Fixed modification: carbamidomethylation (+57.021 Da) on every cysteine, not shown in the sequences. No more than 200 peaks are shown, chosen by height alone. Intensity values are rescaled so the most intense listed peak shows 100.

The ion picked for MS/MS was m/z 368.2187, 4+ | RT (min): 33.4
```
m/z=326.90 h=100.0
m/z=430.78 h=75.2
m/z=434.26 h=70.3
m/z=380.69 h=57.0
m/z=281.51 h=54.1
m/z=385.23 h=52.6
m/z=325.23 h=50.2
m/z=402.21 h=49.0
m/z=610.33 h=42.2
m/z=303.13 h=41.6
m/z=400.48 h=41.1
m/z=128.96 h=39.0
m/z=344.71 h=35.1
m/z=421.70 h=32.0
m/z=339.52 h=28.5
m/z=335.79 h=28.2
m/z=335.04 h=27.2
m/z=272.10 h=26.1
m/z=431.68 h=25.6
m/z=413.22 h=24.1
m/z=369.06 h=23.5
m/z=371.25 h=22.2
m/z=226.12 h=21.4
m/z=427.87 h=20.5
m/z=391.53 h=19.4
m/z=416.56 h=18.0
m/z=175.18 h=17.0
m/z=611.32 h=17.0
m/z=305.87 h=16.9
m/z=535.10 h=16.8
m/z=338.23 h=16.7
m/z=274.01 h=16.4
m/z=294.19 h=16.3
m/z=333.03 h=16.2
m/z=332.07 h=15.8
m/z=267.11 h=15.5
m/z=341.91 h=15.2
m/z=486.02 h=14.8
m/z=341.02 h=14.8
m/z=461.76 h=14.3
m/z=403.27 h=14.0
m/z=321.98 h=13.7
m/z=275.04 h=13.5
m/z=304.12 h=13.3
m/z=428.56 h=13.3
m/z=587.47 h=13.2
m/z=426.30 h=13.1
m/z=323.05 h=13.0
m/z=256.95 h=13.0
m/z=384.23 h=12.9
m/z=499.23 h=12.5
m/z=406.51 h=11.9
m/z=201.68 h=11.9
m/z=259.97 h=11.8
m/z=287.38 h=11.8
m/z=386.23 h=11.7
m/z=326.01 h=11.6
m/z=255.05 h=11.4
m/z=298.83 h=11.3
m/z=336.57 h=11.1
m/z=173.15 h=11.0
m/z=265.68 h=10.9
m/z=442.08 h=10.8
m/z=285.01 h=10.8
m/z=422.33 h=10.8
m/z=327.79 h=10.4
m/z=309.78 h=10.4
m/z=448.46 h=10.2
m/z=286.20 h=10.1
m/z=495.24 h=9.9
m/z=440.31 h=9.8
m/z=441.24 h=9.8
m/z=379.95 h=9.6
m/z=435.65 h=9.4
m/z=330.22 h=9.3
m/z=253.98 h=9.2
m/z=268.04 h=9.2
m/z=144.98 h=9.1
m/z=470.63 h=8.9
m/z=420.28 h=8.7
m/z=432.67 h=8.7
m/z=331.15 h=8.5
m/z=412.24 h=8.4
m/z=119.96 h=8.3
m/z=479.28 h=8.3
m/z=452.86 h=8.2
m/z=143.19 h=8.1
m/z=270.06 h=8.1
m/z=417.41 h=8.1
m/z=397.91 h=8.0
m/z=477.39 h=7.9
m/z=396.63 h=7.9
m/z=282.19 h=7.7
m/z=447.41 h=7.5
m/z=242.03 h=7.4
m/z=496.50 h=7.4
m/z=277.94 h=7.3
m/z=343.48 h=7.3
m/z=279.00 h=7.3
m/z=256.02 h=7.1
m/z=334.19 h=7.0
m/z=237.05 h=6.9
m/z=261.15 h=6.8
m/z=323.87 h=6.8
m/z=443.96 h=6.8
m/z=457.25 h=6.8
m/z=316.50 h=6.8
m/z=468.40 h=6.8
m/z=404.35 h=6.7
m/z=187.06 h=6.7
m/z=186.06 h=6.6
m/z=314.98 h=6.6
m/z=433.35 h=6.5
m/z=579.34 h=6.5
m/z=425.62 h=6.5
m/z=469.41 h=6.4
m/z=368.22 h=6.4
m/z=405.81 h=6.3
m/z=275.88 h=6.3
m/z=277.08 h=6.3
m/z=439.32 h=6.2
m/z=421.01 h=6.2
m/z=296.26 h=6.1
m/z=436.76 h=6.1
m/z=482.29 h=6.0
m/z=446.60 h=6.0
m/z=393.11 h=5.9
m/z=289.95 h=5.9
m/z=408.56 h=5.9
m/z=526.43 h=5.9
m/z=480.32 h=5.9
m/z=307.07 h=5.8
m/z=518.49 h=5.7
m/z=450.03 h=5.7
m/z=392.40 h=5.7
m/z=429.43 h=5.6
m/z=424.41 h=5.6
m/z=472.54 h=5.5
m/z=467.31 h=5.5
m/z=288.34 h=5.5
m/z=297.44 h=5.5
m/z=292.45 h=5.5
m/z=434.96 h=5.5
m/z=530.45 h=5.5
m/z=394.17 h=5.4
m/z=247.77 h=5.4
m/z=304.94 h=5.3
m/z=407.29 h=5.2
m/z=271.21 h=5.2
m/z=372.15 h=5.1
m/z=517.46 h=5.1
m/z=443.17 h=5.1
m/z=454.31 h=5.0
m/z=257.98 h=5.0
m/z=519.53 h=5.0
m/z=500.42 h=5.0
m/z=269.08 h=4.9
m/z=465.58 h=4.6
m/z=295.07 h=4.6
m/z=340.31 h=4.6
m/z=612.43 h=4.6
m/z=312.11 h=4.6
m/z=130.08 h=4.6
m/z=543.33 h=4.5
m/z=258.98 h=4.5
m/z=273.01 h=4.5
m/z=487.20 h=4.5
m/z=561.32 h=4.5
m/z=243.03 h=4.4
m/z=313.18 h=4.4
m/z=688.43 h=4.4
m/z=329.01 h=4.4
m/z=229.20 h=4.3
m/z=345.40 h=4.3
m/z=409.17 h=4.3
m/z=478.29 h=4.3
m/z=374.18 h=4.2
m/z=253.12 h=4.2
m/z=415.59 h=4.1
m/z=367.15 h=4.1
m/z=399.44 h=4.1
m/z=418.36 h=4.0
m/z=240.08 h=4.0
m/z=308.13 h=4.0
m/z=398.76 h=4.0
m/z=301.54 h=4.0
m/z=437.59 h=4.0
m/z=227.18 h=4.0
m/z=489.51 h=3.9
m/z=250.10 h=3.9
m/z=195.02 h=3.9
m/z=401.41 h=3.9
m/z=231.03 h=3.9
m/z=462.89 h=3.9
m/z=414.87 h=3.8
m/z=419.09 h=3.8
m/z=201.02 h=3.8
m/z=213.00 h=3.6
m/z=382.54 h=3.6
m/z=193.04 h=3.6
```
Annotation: 175.18 [y1], 303.13 [y2], 402.21 [y3], 344.71 [y6(2+)], 380.69 [y7(2+)], 430.78 [y8(2+)], 400.48 [y11(3+)], 272.10 [b2], 385.23 [b3], 482.29 [b4], 610.33 [b5], 255.05 [b2-17], 386.23 [b3 M+1], 403.27 [y3 M+1], 611.32 [b5 M+1]
Likeliest peptide: DRIPKTATGKVQR (confident, 99%)
PTMs: none
Calculated monoisotopic mass: 1468.8474 Da
Matched intensity: 21%
Bonds covered: 9 of 12
Protein match: Oxalate--CoA ligase (pcs60, O74976)
Location: 485-497
Taxon: Schizosaccharomyces pombe
Cleavage: one end was not made by the enzyme
Order not fixed by the main ion series: D1-R2, T8-K10

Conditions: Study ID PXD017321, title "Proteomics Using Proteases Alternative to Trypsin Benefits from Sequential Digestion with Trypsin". Source species: Schizosaccharomyces pombe OY26. Experimental condition: strain: oy26; material: whole cell lysate; extract: in-gel digest with AspN. Digestion: Asp-N. How were the spectra acquired? On LTQ Orbitrap Elite, using CID. Fragment masses are of low resolution, good to about 0.5 m/z.